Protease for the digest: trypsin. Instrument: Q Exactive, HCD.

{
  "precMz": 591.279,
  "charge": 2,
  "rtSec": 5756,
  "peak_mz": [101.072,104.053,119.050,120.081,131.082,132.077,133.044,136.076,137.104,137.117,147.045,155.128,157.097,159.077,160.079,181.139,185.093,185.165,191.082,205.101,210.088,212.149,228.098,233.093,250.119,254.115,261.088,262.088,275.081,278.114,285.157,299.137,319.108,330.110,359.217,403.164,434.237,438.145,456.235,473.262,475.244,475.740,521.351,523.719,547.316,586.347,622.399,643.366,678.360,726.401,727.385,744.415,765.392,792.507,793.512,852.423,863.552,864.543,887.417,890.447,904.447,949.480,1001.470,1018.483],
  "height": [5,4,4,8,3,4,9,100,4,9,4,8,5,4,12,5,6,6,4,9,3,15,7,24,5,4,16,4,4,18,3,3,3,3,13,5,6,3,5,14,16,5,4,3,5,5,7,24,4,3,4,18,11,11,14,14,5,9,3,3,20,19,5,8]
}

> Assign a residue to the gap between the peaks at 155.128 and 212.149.
Observed difference: 57.021. Matching residue: glycine (G). Residue mass: 57.021.

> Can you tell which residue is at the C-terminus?
K = lysine.

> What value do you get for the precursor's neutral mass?
1180.543 Da, i.e. (m/z − 1.00728) × 2.

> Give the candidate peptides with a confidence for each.
- YNC[Carbamidomethyl]TGLNFGK[Label:13C(6)15N(2)] | 99%

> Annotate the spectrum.
Imm-F = 120.081, internal TG-CO = 131.082, Imm-C(cam) = 133.044, Imm-Y = 136.076, y1-H2O = 137.117, y1 = 155.128, internal TG = 159.077, y2 = 212.149, a2 = 250.119, b2-NH3 = 261.088, internal C[Carbamidomethyl]T = 262.088, internal NC[Carbamidomethyl] = 275.081, b2 = 278.114, internal GLN = 285.157, internal C[Carbamidomethyl]TG = 319.108, y3 = 359.217, b3 = 438.145, y4-NH3 = 456.235, y4 = 473.262, y5 = 586.347, y6 = 643.366, y7-H2O = 726.401, y7-NH3 = 727.385, y7 = 744.415, y8-NH3 = 887.417, y8 = 904.447, y9-NH3 = 1001.470, y9 = 1018.483

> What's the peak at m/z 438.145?
m/z 438.145 is assigned as b3, that is, the first 3 residues (YNC), charge 1+.

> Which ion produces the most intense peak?
The identity of the m/z 136.076 peak is Imm-Y: the immonium ion of tyrosine.

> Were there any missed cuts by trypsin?
No.